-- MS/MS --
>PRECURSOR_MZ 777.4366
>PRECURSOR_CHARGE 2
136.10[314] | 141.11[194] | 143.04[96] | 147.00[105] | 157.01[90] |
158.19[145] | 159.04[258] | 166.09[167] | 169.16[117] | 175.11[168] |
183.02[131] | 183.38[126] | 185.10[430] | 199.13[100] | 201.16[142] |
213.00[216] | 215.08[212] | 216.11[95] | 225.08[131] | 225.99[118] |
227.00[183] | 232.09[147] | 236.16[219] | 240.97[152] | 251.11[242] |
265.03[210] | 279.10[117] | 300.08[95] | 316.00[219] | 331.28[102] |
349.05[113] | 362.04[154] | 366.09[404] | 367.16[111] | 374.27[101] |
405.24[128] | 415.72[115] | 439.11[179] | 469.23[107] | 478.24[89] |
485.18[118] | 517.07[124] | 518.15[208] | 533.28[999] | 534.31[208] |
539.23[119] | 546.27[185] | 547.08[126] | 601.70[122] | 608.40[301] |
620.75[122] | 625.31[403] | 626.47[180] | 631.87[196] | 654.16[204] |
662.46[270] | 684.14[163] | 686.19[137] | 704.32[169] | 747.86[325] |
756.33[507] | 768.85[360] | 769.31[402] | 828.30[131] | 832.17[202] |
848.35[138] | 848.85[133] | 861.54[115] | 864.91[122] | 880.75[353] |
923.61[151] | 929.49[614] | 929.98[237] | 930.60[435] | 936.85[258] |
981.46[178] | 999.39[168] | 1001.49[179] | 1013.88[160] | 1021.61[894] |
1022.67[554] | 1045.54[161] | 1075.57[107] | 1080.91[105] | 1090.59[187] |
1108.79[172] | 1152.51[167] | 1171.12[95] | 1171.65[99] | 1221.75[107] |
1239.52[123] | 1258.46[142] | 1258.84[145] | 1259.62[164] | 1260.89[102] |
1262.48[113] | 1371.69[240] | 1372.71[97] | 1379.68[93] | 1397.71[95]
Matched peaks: y1 +R (175.11) | y2 +G (232.09) | y5 +SIT (533.28) | y9 (929.49) | y11 +LE (1171.65) | y13 +LS (1371.69) | b1 +[Delta:H(2)C(2)]-R (183.02) | b5 (625.31) | b9 (1021.61) | b11 +SI (1221.75) | b13 +TG (1379.68) | y2-NH3 (215.08) | b2-NH3 (279.10) | b4-H2O (478.24) | b5-NH3 (608.40) | b6-H2O (704.32) | b10-H2O (1090.59) | precursor-H2O^2 (768.85) | precursor-NH3^2 (769.31) | y5 13C (534.31) | b5 13C (626.47) | b9 13C (1022.67) | y13 13C (1372.71)
Proposed sequence: [Delta:H(2)C(2)]-RLSLEPAIDSITGR
Assignment confidence: 85%
Alternative assignments: nothing close
Modified residues: an acetaldehyde adduct on the N-terminus | Calculated monoisotopic mass: 1552.8573 Da | Intensity explained: 34% | Residues whose order the peaks leave open: L2-S3, L4-E5, P6-D9, S10-I11

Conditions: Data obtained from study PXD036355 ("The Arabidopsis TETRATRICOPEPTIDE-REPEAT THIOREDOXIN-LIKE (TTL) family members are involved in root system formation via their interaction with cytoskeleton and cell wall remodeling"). Source species: Arabidopsis thaliana. Conditions of this sample: material: seedlings (2-week-old); extract: anti-GFP immunoprecipitate. Digested with trypsin. Acquisition instrument: Orbitrap Fusion. Low-resolution MS/MS; allow 0.5 m/z on fragment masses.